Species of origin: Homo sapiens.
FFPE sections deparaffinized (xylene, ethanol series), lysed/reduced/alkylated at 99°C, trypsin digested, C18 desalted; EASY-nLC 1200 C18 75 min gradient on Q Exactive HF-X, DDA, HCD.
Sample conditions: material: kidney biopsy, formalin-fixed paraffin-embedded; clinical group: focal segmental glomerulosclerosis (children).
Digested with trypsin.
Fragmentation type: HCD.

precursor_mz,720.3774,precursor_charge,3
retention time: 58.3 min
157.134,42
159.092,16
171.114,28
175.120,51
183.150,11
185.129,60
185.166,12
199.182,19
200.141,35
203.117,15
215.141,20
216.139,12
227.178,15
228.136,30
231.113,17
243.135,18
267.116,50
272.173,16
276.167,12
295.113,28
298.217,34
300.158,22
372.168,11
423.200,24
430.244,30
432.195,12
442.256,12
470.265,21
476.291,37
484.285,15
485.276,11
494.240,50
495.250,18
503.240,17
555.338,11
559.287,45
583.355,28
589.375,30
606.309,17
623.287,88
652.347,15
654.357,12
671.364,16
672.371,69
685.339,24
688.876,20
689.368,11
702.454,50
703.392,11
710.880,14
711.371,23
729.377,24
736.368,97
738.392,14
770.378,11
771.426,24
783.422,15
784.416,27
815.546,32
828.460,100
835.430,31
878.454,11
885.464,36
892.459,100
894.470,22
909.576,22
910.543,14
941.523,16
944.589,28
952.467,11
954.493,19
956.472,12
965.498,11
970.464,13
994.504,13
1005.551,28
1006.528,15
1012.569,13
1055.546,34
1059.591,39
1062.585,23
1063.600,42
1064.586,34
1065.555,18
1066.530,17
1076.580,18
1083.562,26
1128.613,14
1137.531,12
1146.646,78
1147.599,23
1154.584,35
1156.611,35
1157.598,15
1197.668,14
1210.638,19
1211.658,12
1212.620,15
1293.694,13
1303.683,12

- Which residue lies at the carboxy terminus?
  Arginine, written R.

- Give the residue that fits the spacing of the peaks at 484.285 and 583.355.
  With a residue mass of 99.068, valine (V) matches the gap of 99.070.

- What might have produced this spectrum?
  1. ALLADVAENGEALGVLEATM[+15.9949]R, probability 99%

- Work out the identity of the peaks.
  157.134 = a2 | 175.120 = y1 | 185.129 = b2 | 298.217 = b3 | 300.158 = internal-LAD | 423.200 = y3 | 430.244 = y4-64 | 484.285 = b5 | 494.240 = y4 | 559.287 = y5-64 | 583.355 = b6 | 623.287 = y5 | 672.371 = y6-64 | 736.368 = y6 | 783.422 = b8 | 828.460 = y8-64 | 835.430 = y7 | 892.459 = y8 | 954.493 = b10 | 1005.551 = y9 | 1076.580 = y10 | 1137.531 = b12-17 | 1154.584 = b12

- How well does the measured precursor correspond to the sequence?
  Computed m/z 720.3719, giving +7.6 ppm error.